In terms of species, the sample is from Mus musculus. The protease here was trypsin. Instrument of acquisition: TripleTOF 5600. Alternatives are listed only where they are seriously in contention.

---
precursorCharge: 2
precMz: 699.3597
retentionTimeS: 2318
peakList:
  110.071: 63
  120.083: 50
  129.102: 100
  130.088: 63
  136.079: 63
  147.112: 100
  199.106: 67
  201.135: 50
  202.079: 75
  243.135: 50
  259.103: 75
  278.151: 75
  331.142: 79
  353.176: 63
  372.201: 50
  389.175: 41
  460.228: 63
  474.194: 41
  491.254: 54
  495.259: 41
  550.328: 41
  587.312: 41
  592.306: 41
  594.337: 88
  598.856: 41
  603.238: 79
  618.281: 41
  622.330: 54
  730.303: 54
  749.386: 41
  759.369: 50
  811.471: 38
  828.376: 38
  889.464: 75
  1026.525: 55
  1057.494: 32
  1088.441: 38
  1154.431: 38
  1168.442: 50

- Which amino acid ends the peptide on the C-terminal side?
  The residue is lysine (K).

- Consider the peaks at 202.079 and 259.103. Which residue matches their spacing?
  It works out to 57.024, which fits glycine (G) (residue mass 57.021).

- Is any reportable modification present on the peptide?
  None to report.

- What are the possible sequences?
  {"NSGIHLQLQEMK": "99%"}

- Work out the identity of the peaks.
  147.112 [y(1)]; 278.151 [y(2)]; 889.464 [y(7)]; 1026.525 [y(8)]; 202.079 [b(2)]; 259.103 [b(3)]; 622.330 [b(6)]; 129.102 [y(1)-H2O]; 130.088 [y(1)-NH3]; 389.175 [y(3)-H2O]; 759.369 [y(6)-NH3]; 110.071 [immonium H]

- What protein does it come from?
  Coiled-coil domain-containing protein 136 (Ccdc136, Q3TVA9), residues 472 to 483.

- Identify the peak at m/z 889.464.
  At m/z 889.464 the ion is y(7), which denotes the last 7 residues (LQLQEMK), charge 1+.

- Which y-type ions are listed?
  y1, y2, y7 and y8.